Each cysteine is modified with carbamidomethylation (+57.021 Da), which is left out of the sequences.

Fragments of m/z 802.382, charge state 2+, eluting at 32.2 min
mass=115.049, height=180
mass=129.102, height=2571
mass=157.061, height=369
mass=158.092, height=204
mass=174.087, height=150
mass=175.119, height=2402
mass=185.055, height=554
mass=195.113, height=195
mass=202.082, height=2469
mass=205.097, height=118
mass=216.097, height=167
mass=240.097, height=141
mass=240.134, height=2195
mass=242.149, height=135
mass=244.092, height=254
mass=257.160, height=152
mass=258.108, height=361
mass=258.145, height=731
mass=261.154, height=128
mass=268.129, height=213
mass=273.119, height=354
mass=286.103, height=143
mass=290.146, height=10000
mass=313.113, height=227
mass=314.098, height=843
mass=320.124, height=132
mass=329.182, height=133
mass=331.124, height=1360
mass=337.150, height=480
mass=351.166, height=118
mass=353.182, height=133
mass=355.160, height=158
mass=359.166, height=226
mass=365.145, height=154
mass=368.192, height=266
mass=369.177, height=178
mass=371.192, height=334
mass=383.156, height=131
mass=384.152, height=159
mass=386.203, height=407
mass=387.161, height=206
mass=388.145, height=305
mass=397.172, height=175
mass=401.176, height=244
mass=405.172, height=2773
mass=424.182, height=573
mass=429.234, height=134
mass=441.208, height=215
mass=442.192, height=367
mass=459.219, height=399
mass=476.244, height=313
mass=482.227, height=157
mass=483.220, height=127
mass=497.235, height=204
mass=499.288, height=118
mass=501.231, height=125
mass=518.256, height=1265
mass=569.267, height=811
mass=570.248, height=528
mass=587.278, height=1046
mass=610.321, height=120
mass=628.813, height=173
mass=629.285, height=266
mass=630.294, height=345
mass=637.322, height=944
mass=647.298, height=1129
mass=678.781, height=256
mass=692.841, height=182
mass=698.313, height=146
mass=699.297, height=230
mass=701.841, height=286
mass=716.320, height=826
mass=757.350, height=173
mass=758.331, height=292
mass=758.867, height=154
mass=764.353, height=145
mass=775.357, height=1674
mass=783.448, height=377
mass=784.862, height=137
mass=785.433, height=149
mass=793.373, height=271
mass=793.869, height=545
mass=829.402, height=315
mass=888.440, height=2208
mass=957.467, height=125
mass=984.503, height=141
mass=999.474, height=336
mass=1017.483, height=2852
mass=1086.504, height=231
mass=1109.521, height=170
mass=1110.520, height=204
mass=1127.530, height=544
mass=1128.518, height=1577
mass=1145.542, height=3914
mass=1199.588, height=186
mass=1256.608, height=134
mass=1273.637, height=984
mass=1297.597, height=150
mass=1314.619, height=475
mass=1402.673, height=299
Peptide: SNEKQELQELN[+0.9840]DR [99%]
Molecular formula: C64H106N20O28
Intensity explained: 85%
Protein match: Peripherin (PRPH, P41219)
Residues: 95-107
Organism: Homo sapiens
Precursor neutral mass: 1602.749 Da
Order not fixed by the main ion series: none
Peak annotations: 175.119 is y1, 290.146 is y2, 405.172 is y3, 518.256 is y4, 647.298 is y5, 775.357 is y6, 888.440 is y7, 1017.483 is y8, 1145.542 is y9, 1273.637 is y10, 637.322 is y10(2+), 1402.673 is y11, 701.841 is y11(2+), 758.867 is y12(2+), 202.082 is b2, 331.124 is b3, 459.219 is b4, 587.278 is b5, 716.320 is b6, 829.402 is b7, 957.467 is b8, 1086.504 is b9, 1199.588 is b10, 1314.619 is b11, 158.092 is y1-NH3, 273.119 is y2-NH3, 387.161 is y3-H2O, 388.145 is y3-NH3, 501.231 is y4-NH3, 629.285 is y5-H2O, 757.350 is y6-H2O, 758.331 is y6-NH3, 999.474 is y8-H2O, 1127.530 is y9-H2O, 1128.518 is y9-NH3, 1256.608 is y10-NH3, 628.813 is y10-NH3(2+), 692.841 is y11-H2O(2+), 185.055 is b2-NH3, 313.113 is b3-H2O, 314.098 is b3-NH3, 441.208 is b4-H2O, 442.192 is b4-NH3, 569.267 is b5-H2O, 570.248 is b5-NH3, 698.313 is b6-H2O, 699.297 is b6-NH3, 1297.597 is b11-NH3, 174.087 is a2, 793.373 is precursor-H2O(2+), 793.869 is precursor-NH3(2+), 216.097 is int(NE-CO), 240.097 is int(QE-H2O), 240.134 is int(EK-H2O), 242.149 is int(LQ), 244.092 is int(NE), 257.160 is int(KQ), 258.108 is int(QE), 258.145 is int(EK), 353.182 is int(QEL-H2O), 368.192 is int(EKQ-H2O), 371.192 is int(QEL), 386.203 is int(EKQ), 499.288 is int(KQEL)

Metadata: The material is from Homo sapiens. Sample details: clinical group: histologically normal; time: adult; material: spinal cord; extract: basic reversed-phase peptide fractionation; method: basic reversed-phase fractionation, LTQ Orbitrap Elite; fraction: 09. Enzyme used for proteolysis: trypsin. Precursor fragmentation: HCD.